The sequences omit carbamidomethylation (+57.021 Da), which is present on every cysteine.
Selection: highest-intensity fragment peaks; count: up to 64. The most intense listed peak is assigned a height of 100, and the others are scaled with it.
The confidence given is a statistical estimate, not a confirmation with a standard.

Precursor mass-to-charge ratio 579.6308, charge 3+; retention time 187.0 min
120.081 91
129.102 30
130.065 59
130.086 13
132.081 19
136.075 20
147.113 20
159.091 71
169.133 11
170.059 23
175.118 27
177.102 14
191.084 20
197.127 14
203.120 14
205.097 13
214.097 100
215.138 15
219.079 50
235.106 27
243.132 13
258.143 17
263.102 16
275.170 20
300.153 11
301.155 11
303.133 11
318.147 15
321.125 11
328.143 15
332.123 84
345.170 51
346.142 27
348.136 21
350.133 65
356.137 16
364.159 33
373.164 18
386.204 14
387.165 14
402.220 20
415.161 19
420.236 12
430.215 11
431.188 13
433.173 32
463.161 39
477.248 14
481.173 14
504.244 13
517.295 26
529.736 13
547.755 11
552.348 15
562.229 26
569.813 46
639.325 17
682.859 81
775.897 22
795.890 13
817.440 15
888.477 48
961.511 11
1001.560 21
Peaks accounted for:
147.11  y1 +K
275.17  y2 +Q
517.30  y4 +LE
817.44  y7 +NSV
888.48  y8 +A
1001.56  y9 +I
569.81  y10^2 +H
682.86  y12^2 +PE
775.90  y13^2 +W
373.16  b2 +WW
795.89  b13^2
129.10  y1-H2O
130.09  y1-NH3
258.14  y2-NH3
386.20  y3-H2O
345.17  a2
364.16  internal PEH
477.25  internal PEHI
159.09  imm(W)
Match: WWPEHIANSVLEQK
Certainty: 99%
Mods: none | Molecular formula: C81H117N21O22 | Backbone bonds with an ion: 9 of 13 | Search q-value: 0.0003 | Measured neutral mass: 1735.871 Da

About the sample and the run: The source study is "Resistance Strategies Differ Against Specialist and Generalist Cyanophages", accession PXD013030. Protease: trypsin. The fragmentation method was HCD, and the measurements were made on Q Exactive.